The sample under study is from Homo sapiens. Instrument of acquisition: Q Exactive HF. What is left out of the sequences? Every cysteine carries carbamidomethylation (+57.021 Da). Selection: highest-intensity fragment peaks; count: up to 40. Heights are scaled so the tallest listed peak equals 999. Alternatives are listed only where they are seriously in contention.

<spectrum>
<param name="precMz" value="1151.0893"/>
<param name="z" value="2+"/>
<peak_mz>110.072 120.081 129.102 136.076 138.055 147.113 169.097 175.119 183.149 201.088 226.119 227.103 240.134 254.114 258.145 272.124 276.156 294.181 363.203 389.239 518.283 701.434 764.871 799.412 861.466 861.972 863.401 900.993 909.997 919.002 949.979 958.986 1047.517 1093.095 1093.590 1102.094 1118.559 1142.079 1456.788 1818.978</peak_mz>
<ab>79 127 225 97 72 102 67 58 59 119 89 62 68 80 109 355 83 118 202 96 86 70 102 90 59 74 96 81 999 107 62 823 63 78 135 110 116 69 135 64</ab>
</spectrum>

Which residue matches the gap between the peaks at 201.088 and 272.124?
With a residue mass of 71.037, alanine (A) matches the gap of 71.036.

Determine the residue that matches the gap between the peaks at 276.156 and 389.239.
Observed 113.083, residue mass 113.084, matched to leucine or isoleucine (L/I).

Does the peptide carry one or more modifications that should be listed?
Yes, the peptide bears phosphorylation on S8.

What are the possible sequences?
EAALPPVS(+79.97)PLKAALSEEELEK, probability 0.99

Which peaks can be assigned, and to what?
129.102: y1-H2O, 147.113: y1, 201.088: b2, 254.114: b3-H2O, 258.145: y2-H2O, 272.124: b3, 276.156: y2, 294.181: internal PPV, 389.239: y3, 518.283: y4, 861.466: y16-H3PO4^2, 861.972: y16-H3PO4^2 isotope, 863.401: y7, 909.997: y17-H3PO4^2, 949.979: y17-H2O^2, 958.986: y17^2, 1047.517: y9, 1102.094: p-H3PO4^2, 1118.559: y10, 1142.079: p-H2O^2, 1456.788: y13, 1818.978: y17-H3PO4

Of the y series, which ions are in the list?
y1, y2, y3, y4, y7, y9, y10, y13 and y17.

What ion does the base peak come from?
For m/z 909.997, the assignment is y17-H3PO4^2: the last 17 residues (PPVSPLKAALSEEELEK), charge 2+ after loss of phosphoric acid.

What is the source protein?
Eukaryotic translation initiation factor 4 gamma 1 (EIF4G1, Q04637), residues 1224 to 1244.

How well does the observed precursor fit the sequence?
Calculation gives m/z 1151.0849, hence an error of +3.8 ppm.